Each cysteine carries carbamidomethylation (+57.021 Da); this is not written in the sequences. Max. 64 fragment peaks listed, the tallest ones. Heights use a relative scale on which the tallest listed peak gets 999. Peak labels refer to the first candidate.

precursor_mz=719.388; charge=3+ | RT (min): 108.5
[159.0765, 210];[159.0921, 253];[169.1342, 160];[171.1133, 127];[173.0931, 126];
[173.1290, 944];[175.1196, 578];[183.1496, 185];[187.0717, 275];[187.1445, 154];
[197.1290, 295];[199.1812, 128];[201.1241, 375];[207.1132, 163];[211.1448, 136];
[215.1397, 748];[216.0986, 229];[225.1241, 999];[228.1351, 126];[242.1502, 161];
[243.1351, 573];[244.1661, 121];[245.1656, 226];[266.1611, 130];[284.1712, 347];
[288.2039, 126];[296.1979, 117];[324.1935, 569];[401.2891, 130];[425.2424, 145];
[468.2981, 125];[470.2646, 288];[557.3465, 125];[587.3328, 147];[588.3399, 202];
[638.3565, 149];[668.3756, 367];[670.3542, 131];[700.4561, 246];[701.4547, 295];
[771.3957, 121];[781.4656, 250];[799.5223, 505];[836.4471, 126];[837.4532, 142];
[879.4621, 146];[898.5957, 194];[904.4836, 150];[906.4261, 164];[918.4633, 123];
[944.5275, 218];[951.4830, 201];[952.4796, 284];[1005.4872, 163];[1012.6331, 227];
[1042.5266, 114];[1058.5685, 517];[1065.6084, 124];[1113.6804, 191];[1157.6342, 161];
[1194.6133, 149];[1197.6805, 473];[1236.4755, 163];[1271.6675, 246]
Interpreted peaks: y(2) +HK at 284.1712, y(4) +AI at 468.2981, y(6) +AE at 668.3756, y(7) +I at 781.4656, y(8) +Y at 944.5275, y(9) +N at 1058.5685, y(10) +V at 1157.6342, y(11) +N at 1271.6675, b(2) +(ac)-IS at 243.1351, b(5) +VAG at 470.2646, y(2)-18 at 266.1611, b(2)-18 at 225.1241, b(3)-18 at 324.1935, b(12)-18 at 1194.6133, a(2) at 215.1397, internal VAG at 228.1351, internal AGI at 242.1502
Likeliest peptide: (ac)-ISVAGISSQNVNYIAEAIHK, highly likely
PTMs: acetylation on the N-terminus
Chemical formula: C95H154N26O31
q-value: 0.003
Species: Bombyx mori
Observed mass: 2155.142 Da

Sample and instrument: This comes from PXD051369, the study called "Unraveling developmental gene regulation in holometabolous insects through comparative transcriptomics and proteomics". The sample material stems from Bombyx mori. The sample: material: whole animal; time: pupa, day 3 post-pupation; stage: pupa. Enzyme used for proteolysis: trypsin. MS instrument: Orbitrap Exploris 480 | fragmentation: HCD.